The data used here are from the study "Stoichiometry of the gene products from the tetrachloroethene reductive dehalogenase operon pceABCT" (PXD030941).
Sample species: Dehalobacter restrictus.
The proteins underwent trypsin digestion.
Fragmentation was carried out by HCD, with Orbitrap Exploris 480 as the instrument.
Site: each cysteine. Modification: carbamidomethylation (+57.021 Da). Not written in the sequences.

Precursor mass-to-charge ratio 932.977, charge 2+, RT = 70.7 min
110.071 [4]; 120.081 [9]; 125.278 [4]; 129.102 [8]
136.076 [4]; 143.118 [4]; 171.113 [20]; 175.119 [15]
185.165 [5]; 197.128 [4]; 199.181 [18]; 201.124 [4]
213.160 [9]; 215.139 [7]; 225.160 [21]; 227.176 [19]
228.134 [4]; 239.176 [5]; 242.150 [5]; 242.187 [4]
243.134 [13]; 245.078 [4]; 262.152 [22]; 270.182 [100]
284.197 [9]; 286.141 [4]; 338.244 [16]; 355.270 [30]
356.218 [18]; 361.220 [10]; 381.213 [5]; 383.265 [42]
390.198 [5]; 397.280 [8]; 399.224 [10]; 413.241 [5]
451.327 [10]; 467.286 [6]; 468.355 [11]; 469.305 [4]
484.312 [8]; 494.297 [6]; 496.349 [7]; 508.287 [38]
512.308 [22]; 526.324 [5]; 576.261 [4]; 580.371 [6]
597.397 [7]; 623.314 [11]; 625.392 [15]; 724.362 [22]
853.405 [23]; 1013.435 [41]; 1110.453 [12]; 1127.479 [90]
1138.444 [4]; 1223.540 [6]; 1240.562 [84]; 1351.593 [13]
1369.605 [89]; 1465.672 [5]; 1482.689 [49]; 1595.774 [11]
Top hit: IGVLLELNCETDFVSR
Probability: 99%
Competing matches: none found
Modifications: only the fixed ones | Chemical formula: C81H133N21O27S | Intensity explained: 82% | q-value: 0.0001 | Observed mass: 1863.939 Da
Annotated peaks: immonium F (120.081), a2 (143.118), b2 (171.113), y1 (175.119), int(VL-28) (185.165), int(LL-28) (199.181), int(VL) (213.160), int(LE-28) (215.139), int(LL) (227.176), int(LN) (228.134), a3 (242.187), int(LE) (243.134), y2 (262.152), b3 (270.182), a4 (355.270), int(LLE) (356.218), y3 (361.220), b4 (383.265), a5 (468.355), int(LLEL) (469.305), b5 (496.349), y4 (508.287), a6 (597.397), y5 (623.314), b6 (625.392), y6 (724.362), y7 (853.405), y8 (1013.435), y9-17 (1110.453), y9 (1127.479), y10-17 (1223.540), y10 (1240.562), y11-18 (1351.593), y11 (1369.605), y12-17 (1465.672), y12 (1482.689), y13 (1595.774)